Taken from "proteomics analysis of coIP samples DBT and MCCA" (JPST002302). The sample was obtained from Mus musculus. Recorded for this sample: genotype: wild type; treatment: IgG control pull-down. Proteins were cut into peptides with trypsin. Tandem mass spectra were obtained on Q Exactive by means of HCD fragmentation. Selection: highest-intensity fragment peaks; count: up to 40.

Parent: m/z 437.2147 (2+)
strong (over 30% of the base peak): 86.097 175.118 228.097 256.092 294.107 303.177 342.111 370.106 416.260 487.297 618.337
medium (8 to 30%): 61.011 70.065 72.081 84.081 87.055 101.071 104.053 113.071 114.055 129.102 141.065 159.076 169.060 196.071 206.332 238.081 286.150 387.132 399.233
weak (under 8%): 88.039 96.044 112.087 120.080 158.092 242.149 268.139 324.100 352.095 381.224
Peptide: [Delta:H(2)C(2)]-DNMALQR
Confidence in the match: high, 90%
Mods: an acetaldehyde adduct on the N-terminus | Calculated monoisotopic mass: 872.4174 Da | Share of listed intensity explained: 73% | Protein match: Stress-70 protein, mitochondrial (Hspa9, P38647) | Species: Mus musculus | Measured neutral mass: 872.415 Da | Order not fixed by the main ion series: D1-N2
Ion assignments:
m/z 86.10: imm L/I
m/z 87.06: imm N
m/z 88.04: imm D
m/z 101.07: imm Q
m/z 104.05: imm M
m/z 112.09: imm R-NH3
m/z 114.06: a1
m/z 158.09: y1-NH3
m/z 175.12: y1
m/z 228.10: a2
m/z 238.08: b2-H2O
m/z 242.15: internal-LQ
m/z 256.09: b2
m/z 286.15: y2-NH3
m/z 303.18: y2
m/z 370.11: b3-NH3
m/z 387.13: b3
m/z 399.23: y3-NH3
m/z 416.26: y3
m/z 487.30: y4
m/z 618.34: y5